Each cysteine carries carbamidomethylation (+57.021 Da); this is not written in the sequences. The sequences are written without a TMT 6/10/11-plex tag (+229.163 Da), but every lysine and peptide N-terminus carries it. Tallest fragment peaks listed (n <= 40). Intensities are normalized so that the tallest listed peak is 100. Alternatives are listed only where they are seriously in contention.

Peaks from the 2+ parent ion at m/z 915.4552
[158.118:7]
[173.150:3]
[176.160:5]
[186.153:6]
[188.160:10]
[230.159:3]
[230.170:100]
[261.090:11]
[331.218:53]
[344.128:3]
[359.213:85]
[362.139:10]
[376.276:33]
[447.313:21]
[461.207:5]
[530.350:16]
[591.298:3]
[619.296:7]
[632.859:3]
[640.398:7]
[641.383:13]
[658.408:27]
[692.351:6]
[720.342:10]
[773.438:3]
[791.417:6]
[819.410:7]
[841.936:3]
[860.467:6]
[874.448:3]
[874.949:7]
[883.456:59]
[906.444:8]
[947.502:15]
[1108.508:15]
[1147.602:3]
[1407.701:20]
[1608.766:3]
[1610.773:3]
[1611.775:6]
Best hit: EPM[Dioxidation]TVSSDQM[Oxidation]AK
Certainty: 0.90
Calculated monoisotopic mass: 1828.8952 Da
Error: +0.3 ppm
Intensity explained: 84%
Cleavages seen: 8 of 11
Source protein: Carbonic anhydrase 3 (Ca3, P16015)
Protein positions: 213-224
Species: Mus musculus
Identified fragments:
[158.118:7] none
[173.150:3] none
[176.160:5] none
[186.153:6] none
[188.160:10] none
[230.159:3] none
[230.170:100] intact tag
[261.090:11] none
[331.218:53] a1
[344.128:3] internal-PM[Dioxidation]T-H2O
[359.213:85] b1
[362.139:10] internal-PM[Dioxidation]T
[376.276:33] y1
[447.313:21] y2
[461.207:5] internal-PM[Dioxidation]TV
[530.350:16] y3-CH4SO
[591.298:3] a3
[619.296:7] b3
[632.859:3] none
[640.398:7] none
[641.383:13] none
[658.408:27] y4-CH4SO
[692.351:6] a4
[720.342:10] b4
[773.438:3] y5-CH4SO
[791.417:6] a5
[819.410:7] b5
[841.936:3] none
[860.467:6] y6-CH4SO
[874.448:3] none
[874.949:7] none
[883.456:59] parent-CH4SO^2+
[906.444:8] b6
[947.502:15] y7-CH4SO
[1108.508:15] b8
[1147.602:3] none
[1407.701:20] y11-CH4SO
[1608.766:3] none
[1610.773:3] none
[1611.775:6] none

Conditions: Taxonomy: Mus musculus. Experimental condition: strain: C57BL/6 background; material: tibialis anterior muscle; health: mixed: healthy and Duchenne muscular dystrophy models; time: 80 weeks of age; multiplexed genotypes: wild type, mdx, mdx52 (3 mice each); fraction: IEF fraction 34. The digesting enzyme was trypsin. Fragmentation by HCD; spectra measured on Q Exactive.